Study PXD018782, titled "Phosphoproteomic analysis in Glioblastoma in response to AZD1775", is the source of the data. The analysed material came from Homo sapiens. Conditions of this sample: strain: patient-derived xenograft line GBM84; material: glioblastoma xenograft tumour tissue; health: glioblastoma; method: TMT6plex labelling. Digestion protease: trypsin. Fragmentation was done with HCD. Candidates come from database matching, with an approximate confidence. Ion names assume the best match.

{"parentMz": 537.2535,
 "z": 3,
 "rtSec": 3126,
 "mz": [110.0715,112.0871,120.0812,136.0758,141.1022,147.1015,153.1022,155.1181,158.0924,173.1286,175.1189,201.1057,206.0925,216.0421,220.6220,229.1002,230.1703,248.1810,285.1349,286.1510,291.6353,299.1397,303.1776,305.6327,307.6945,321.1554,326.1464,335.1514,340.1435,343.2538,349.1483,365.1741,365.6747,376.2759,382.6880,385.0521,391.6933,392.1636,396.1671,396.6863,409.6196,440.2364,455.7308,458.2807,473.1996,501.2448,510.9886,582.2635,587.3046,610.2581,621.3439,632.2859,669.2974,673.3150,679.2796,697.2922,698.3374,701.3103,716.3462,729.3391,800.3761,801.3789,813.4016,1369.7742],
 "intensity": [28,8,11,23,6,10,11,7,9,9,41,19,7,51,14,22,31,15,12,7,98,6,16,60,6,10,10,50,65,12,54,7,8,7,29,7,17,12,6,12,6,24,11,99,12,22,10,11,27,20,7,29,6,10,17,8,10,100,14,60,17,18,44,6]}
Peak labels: 175.1189 (y1 +R), 501.2448 (y3 +YY), 632.2859 (y4 +M), 729.3391 (y5 +P), 365.1741 (y5 2+), 800.3761 (y6 +A), 473.1996 (b1 +[TMT6plex]-Y[Phospho]), 610.2581 (b2 +H), 305.6327 (b2 2+), 697.2922 (b3 +S), 349.1483 (b3 2+), 158.0924 (y1-NH3), 321.1554 (y2-NH3), 679.2796 (b3-H2O), 340.1435 (b3-H2O 2+), 396.6863 (b4-H2O 2+), 582.2635 (a2), 669.2974 (a3), 392.1636 (int. PMY), 110.0715 (H immonium), 112.0871 (R-NH3 immonium), 136.0758 (Y immonium), 216.0421 (Y(ph) immonium), 230.1703 (cleaved tag)
Peptide call: [TMT6plex]-Y[Phospho]HSLAPMYYR
P(correct): 99%
Modified residues: a TMT 6/10/11-plex tag on the N-terminus and phosphorylation on Y1 | Mass error: +1.5 ppm | Explained intensity: 43% | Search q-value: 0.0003 | Neutral mass: 1608.739 Da | Stretches of unproven order: none